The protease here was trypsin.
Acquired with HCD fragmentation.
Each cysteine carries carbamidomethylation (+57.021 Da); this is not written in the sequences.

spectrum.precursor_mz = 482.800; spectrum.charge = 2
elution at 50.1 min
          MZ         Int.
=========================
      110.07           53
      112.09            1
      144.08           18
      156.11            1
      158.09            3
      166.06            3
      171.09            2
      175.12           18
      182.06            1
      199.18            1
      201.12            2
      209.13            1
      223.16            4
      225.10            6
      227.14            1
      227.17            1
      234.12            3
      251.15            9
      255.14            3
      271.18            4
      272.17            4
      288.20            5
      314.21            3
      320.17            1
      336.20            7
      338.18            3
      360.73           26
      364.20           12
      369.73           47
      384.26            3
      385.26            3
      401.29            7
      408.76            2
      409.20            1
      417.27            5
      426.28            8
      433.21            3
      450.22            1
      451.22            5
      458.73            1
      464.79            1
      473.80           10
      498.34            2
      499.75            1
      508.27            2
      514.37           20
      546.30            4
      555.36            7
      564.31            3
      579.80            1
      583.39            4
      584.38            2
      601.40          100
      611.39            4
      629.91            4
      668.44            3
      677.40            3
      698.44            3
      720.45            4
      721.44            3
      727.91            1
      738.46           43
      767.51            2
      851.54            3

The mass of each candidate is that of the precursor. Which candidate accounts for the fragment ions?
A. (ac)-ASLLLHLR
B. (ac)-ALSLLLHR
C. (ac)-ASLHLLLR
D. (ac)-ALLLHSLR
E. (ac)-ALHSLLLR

E - (ac)-ALHSLLLR.

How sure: 0.99
Marked peaks: 601.40 -> y5+, 110.07 -> imm(H), 369.73 -> y6++, 738.46 -> y6+, 360.73 -> y6-H2O++, 514.37 -> y4+, 175.12 -> y1+, 364.20 -> b3+, 473.80 -> parent-H2O++, 251.15 -> LH internal, 426.28 -> y7++, 336.20 -> a3+, 401.29 -> y3+, 225.10 -> HS internal, 417.27 -> y7-H2O++, 288.20 -> y2+, 271.18 -> y2-NH3+, 546.30 -> b5-H2O+, 223.16 -> LH-CO internal, 720.45 -> y6-H2O+, 583.39 -> y5-H2O+, 314.21 -> SLL internal, 677.40 -> b6+, 564.31 -> b5+, 721.44 -> y6-NH3+, 158.09 -> y1-NH3+, 851.54 -> y7+, 384.26 -> y3-NH3+, 338.18 -> LHS internal, 584.38 -> y5-NH3+, 201.12 -> SL internal, 227.14 -> b2+, 199.18 -> LL-CO internal, 227.17 -> LL internal, 209.13 -> b2-H2O+, 320.17 -> LHS-H2O internal, 112.09 -> imm(R-NH3)